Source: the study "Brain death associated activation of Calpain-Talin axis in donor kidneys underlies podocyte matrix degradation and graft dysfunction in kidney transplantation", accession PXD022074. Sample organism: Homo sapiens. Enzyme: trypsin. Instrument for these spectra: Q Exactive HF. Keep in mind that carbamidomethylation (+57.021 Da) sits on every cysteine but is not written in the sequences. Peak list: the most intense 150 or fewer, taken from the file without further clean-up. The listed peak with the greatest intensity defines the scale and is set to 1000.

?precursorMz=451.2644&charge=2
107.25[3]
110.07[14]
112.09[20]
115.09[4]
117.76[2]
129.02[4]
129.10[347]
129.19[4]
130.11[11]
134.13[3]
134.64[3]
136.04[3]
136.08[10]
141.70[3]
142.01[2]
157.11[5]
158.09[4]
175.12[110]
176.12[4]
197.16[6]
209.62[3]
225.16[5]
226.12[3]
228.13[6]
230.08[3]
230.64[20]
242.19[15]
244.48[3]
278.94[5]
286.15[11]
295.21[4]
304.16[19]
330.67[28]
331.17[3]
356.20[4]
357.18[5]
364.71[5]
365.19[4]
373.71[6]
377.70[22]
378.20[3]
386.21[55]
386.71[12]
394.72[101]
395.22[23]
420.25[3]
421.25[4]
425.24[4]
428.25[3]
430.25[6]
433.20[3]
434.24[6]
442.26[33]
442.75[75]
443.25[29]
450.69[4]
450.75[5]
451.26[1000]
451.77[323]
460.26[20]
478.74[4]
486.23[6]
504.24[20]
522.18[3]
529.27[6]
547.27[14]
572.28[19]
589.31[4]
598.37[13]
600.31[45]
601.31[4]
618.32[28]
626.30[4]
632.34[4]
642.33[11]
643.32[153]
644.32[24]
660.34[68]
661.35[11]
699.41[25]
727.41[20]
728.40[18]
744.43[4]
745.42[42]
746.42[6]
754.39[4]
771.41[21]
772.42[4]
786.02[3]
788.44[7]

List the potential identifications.
LKAERER, very high

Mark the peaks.
m/z 112.09: immonium R-NH3
m/z 157.11: y1-H2O
m/z 158.09: y1-NH3
m/z 175.12: y1
m/z 176.12: y1 iso1
m/z 225.16: b2-NH3
m/z 242.19: b2
m/z 286.15: y2-H2O
m/z 295.21: b3-H2O
m/z 304.16: y2
m/z 330.67: y5^2+
m/z 331.17: y5^2+ iso1
m/z 386.21: y6-NH3^2+
m/z 386.71: y6-NH3^2+ iso1
m/z 394.72: y6^2+
m/z 395.22: y6^2+ iso1
m/z 425.24: b4-NH3
m/z 442.26: b4
m/z 442.75: precursor-NH3^2+
m/z 443.25: precursor-NH3^2+ iso1
m/z 451.26: precursor^2+
m/z 451.77: precursor^2+ iso1
m/z 460.26: y3
m/z 486.23: internal-AERE
m/z 572.28: y4-NH3
m/z 589.31: y4
m/z 598.37: b5
m/z 642.33: y5-H2O
m/z 643.32: y5-NH3
m/z 644.32: y5-NH3 iso1
m/z 660.34: y5
m/z 661.35: y5 iso1
m/z 699.41: a6
m/z 727.41: b6
m/z 771.41: y6-NH3
m/z 788.44: y6

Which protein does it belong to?
Elongation factor 1-alpha 1 (EEF1A1, P68104), residues 63 to 69; number of other genes with the same peptide: 2.

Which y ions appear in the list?
y1, y2, y3, y4, y5 and y6.